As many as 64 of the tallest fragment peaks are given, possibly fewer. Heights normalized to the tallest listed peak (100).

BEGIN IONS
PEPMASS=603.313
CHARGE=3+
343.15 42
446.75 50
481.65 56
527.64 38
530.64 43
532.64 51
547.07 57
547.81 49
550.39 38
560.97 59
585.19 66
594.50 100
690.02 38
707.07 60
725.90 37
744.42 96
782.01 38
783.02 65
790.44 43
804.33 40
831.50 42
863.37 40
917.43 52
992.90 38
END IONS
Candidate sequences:
1. LTQMNTDLFGGVDAVVK (0.90)
Modifications: none | Formula: C79H130N20O26S | Calculated mass: 1806.9186 Da | Intensity explained: 33% | Backbone bonds with an ion: 6 of 16 | Observed mass: 1806.917 Da | Residues whose order the peaks leave open: L1-Q3, M4-D7, G10-V15
Marked peaks: 744.42: y8, 446.75: y9 2+, 343.15: b3, 804.33: b7, 917.43: b8, 532.64: b9 2+, 782.01: b15 2+, 831.50: b16 2+

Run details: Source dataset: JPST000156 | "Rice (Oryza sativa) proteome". Sampled organism(s): Oryza sativa. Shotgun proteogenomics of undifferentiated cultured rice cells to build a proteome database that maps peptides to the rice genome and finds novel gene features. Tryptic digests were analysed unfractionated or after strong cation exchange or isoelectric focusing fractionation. Tryptic digests of cultured rice cell proteins, optionally fractionated by SCX or IEF; nanoLC-MS/MS on an LTQ Orbitrap hybrid ion trap-orbitrap. Digestion of the proteins employed trypsin. Data were collected on LTQ Orbitrap. Fragment tolerance: 0.5 m/z.